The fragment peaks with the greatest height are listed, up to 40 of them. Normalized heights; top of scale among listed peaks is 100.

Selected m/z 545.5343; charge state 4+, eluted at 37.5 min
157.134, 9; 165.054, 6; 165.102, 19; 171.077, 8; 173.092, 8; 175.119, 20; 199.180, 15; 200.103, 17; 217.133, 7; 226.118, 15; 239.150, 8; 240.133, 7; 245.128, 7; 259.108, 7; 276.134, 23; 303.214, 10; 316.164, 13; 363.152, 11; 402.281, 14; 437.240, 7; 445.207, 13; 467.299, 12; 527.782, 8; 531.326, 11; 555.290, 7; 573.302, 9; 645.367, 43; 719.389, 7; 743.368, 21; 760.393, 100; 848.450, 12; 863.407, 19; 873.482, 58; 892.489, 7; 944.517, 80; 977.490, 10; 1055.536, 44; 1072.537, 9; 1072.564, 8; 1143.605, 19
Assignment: FQKPFAESTAQAIDNEVKR, probability 99%
Modifications: none
Precursor error: +0.5 ppm
Cleavages seen: 12 of 18
Protein: AAA+ ATPase domain-containing protein (SMACR_07050, A0A8S8ZTJ7)
Taxon: Sordaria macrospora
Peak annotations: 175.12 -> y1, 303.21 -> y2, 402.28 -> y3, 531.33 -> y4, 645.37 -> y5, 760.39 -> y6, 873.48 -> y7, 437.24 -> y7^2+, 944.52 -> y8, 1072.56 -> y9, 1143.61 -> y10, 276.13 -> b2, 719.39 -> b6, 743.37 -> y6-NH3, 1055.54 -> y9-NH3, 527.78 -> y9-H2O^2+, 259.11 -> b2-NH3, 316.16 -> b5-NH3^2+, 173.09 -> int TA, 200.10 -> int AQ, 217.13 -> int PF-CO, 245.13 -> int PF, 445.21 -> int PFAE

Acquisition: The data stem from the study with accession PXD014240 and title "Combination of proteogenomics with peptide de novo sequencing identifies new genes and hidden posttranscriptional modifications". The biological material was derived from Sordaria macrospora. Sample details: strain: R19027 (wild type); genotype: wild type; genome: PRJNA391581; material: mycelium; time: 7 days; medium: BMM liquid medium; method: trypsin digestion, pH 8. The protein sample was treated with trypsin for digestion.